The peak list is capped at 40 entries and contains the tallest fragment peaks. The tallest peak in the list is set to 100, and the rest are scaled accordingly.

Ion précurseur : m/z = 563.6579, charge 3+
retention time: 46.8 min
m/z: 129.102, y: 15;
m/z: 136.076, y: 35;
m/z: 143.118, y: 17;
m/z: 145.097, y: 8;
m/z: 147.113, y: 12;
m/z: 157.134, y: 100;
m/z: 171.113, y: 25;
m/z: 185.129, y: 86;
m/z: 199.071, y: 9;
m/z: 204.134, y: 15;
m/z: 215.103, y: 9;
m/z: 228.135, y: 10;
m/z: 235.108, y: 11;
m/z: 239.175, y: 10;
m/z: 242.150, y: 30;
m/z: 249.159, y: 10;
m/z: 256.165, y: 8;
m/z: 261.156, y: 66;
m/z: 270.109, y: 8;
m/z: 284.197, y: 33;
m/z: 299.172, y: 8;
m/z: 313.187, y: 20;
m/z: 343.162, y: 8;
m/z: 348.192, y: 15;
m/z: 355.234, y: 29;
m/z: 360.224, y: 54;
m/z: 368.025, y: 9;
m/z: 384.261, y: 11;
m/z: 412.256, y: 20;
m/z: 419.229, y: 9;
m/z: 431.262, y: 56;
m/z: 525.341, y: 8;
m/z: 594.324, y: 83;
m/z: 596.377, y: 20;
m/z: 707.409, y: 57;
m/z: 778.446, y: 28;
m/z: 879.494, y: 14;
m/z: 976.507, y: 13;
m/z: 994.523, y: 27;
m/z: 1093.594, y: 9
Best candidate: ALVALGAVDTALYAVGGK, very strong, 99%
PTMs: none
Formula: C77H129N19O23
Error: +0.6 ppm
Bond coverage: 15 of 17
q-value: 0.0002
Neutral mass: 1687.952 Da
Order not shown by the fragments: A1-L2, L5-G6
Matched peaks: 157.134 a2, 185.129 b2, 594.324 y6, 261.156 y3, 707.409 y7, 431.262 y5, 360.224 y4, 136.076 Imm-Y, 284.197 b3, 242.150 ALG internal, 355.234 b4, 778.446 y8, 994.523 y10, 171.113 VA internal, 313.187 ALGA internal, 596.377 b7, 143.118 VA-CO internal, 348.192 ALY internal, 129.102 y1-H2O, 204.134 y2, 879.494 y9, 976.507 y10-H2O, 147.113 y1, 235.108 YA internal, 228.135 GAV internal, 215.103 VD internal, 1093.594 y11, 419.229 ALYA internal, 343.162 GAVD internal, 525.341 b6

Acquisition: The digestion used trypsin. MS instrument: Q Exactive.